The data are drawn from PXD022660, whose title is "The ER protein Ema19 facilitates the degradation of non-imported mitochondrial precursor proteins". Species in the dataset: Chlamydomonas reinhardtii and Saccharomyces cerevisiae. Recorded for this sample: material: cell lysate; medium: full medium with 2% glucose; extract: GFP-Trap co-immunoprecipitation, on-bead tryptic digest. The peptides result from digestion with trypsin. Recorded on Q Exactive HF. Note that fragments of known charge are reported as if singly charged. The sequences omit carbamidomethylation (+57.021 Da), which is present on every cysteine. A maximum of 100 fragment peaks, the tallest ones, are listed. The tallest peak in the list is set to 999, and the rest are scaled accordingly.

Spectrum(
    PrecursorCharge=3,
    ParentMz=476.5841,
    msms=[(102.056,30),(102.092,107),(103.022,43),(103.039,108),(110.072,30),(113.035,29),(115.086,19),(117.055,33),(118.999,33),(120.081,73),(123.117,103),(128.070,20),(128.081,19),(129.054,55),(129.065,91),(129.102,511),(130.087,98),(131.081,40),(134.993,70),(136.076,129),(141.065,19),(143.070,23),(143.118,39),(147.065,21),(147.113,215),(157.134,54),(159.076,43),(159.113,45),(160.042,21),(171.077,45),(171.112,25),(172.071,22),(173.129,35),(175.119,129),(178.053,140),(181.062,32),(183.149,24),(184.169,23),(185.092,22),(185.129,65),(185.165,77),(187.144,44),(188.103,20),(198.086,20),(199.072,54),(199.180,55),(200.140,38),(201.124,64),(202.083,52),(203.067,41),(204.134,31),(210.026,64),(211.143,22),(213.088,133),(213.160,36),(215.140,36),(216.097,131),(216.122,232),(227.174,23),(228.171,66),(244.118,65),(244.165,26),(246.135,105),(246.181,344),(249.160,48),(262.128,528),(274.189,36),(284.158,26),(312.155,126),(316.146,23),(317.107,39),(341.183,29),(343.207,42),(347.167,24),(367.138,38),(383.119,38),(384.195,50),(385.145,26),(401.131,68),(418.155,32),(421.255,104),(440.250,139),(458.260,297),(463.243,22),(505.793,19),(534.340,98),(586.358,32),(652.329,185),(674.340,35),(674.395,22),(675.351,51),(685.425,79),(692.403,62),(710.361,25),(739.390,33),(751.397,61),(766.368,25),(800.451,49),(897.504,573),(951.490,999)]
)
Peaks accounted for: 147.113 = y(1); 246.181 = y(2); 458.260 = y(4); 586.358 = y(5); 685.425 = y(6); 800.451 = y(7); 897.504 = y(8); 505.793 = y(9)(2+); 216.097 = b(2); 418.155 = b(4); 129.102 = y(1)-18; 130.087 = y(1)-17; 228.171 = y(2)-18; 440.250 = y(4)-18; 198.086 = b(2)-18; 199.072 = b(2)-17; 401.131 = b(4)-17; 188.103 = a(2); 312.155 = int(PDV); 317.107 = int(NSD); 341.183 = int(KPD); 652.329 = int(PDVKPD)
Best candidate: TNSDIPDVKPDVK (99%)
Theoretical neutral mass: 1426.7304 Da
Precursor mass error: +0.1 ppm
Bonds covered: 9 of 12
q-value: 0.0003